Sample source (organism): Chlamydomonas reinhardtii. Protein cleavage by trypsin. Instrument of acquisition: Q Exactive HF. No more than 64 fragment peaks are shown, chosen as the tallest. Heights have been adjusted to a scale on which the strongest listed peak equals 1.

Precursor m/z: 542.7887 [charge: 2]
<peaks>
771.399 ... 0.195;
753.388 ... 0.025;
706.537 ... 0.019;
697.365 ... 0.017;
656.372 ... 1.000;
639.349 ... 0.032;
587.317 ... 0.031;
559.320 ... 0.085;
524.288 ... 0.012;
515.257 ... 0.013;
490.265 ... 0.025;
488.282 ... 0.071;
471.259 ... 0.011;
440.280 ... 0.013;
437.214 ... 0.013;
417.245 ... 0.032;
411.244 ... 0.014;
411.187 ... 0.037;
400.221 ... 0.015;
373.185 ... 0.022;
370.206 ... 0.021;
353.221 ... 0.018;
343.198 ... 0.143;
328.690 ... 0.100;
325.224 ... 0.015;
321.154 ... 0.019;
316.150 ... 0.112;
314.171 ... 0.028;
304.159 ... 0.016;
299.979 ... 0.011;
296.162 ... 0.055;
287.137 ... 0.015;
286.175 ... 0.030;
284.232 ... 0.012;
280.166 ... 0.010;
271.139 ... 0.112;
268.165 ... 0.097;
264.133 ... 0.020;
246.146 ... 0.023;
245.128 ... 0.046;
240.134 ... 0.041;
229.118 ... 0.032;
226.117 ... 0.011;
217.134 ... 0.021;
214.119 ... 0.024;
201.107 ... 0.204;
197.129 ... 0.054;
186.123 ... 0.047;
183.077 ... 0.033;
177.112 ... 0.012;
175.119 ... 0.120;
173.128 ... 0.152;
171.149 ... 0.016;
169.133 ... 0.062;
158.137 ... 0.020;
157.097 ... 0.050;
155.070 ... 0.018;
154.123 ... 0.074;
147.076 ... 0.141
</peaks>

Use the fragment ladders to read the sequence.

Precursor m/z 542.7887 at 2+ works out to 1083.563 Da neutral mass.

Beginning at water plus a proton (19.018), read the y ions from the C-terminus:
y1 147.076: +128.058 = Q
y2 246.146: +99.070 = V
y3 343.198: +97.052 = P
y4 490.265: +147.067 = F
y5 587.317: +97.052 = P
From: last y ion; to: whole peptide (MH+); difference: 497.25 = an unresolved gap

b ladder as read from the N-terminus, with a proton (1.007) as the base:
b? 157.097: +156.090 = possibly R, or G + V (order not shown)
b? 271.139: +114.042 = N
b? 370.206: +99.067 = V

Given the precursor mass, the b ion at 370.206 and the y ion at 587.317 break bonds that are 128.05 apart: Q

That gives <156.090>NVQPFPVQ; these steps do not settle the rest.

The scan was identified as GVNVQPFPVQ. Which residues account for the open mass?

The gap of 156.090 is GV, calculated 156.090.
The peptide's calculated mass is 1083.571 Da.

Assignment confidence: 0.90
Assignments:
y_1+: 147.076
b_2+: 157.097
y_2-NH3+: 229.118
y_2+: 246.146
b_3+: 271.139
y_3+: 343.198
b_4+: 370.206
y_4+: 490.265
y_5+: 587.317